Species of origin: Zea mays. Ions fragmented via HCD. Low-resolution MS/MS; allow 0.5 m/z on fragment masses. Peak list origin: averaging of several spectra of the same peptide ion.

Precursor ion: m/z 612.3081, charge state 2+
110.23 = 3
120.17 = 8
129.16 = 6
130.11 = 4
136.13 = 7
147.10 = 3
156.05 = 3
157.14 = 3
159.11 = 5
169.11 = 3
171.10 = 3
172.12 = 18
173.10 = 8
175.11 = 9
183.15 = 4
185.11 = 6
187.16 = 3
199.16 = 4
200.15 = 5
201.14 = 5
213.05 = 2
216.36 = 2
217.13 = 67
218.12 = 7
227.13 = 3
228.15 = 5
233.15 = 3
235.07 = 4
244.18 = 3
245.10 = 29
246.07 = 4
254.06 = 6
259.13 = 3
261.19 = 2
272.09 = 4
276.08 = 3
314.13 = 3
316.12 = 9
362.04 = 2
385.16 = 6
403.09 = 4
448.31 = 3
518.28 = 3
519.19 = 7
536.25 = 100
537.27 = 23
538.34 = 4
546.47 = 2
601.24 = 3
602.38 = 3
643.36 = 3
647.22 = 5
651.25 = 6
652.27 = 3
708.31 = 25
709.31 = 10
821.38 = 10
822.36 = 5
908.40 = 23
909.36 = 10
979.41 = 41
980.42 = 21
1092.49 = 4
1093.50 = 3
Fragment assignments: {"y1 +R": 175.11, "y2 +T": 276.08, "y4 +PY": 536.25, "y5 +D": 651.25, "y6 +G": 708.31, "y7 +L": 821.38, "y8 +S": 908.40, "y9 +A": 979.41, "y10 +L": 1092.49, "b2 +ML": 245.10, "b3 +A": 316.12, "b4 +S": 403.09, "y1-H2O": 157.14, "y2-NH3": 259.13, "y4-H2O": 518.28, "y4-NH3": 519.19, "b2-H2O": 227.13, "b4-H2O": 385.16, "a2": 217.13, "immonium Y": 136.13, "y4 13C": 537.27, "y5 13C": 652.27, "y6 13C": 709.31, "y7 13C": 822.36, "y8 13C": 909.36, "y9 13C": 980.42, "y10 13C": 1093.50}
Proposed sequence: MLASLGDPYTR - almost certain
Modifications: none; Elemental formula: C53H86N14O17S; Residues the ladder does not order: P8-Y9